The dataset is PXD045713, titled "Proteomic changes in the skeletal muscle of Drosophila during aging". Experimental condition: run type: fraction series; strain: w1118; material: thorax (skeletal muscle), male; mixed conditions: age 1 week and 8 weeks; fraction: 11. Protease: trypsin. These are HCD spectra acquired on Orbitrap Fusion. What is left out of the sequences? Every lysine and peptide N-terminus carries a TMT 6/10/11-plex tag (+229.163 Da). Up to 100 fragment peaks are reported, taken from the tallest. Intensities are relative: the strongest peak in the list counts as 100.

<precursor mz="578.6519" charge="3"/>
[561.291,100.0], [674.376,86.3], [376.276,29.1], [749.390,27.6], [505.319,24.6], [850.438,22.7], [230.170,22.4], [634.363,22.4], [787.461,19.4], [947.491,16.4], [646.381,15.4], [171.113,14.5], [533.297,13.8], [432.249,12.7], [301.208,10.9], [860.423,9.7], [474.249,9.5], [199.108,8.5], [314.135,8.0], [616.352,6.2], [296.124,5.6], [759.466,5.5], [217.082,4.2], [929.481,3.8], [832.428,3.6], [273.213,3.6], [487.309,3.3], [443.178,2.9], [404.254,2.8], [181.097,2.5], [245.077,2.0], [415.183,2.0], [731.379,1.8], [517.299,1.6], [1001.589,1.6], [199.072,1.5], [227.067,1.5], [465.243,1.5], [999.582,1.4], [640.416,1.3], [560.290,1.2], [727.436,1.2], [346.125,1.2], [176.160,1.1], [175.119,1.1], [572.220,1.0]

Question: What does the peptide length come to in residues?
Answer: The peptide is 11 residues long.

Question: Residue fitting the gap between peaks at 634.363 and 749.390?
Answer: The residue matching the gap of 115.027 is aspartate (D), residue mass 115.027.

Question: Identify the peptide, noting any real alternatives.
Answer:
1. AMELIPTDEEK: firm

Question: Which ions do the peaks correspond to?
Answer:
mz,ion
561.291,b3
674.376,b4
376.276,y1
749.390,y4
505.319,y2
850.438,y5
230.170,intact tag
634.363,y3
787.461,b5
947.491,y6
646.381,a4
171.113,PT-CO internal
533.297,a3
432.249,b2
301.208,b1
474.249,y6^2+
199.108,PT internal
314.135,PTD internal
616.352,y3-H2O
296.124,PTD-H2O internal
759.466,a5
217.082,TD internal
929.481,y6-H2O
832.428,y5-H2O
273.213,a1
487.309,y2-H2O
443.178,PTDE internal
404.254,a2
181.097,PT-H2O internal
245.077,DE internal
731.379,y4-H2O
199.072,TD-H2O internal
227.067,DE-H2O internal
465.243,y6-H2O^2+
346.125,TDE internal
572.220,PTDEE internal

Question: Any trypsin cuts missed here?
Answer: No site was missed.

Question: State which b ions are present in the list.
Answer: b1, b2, b3, b4 and b5.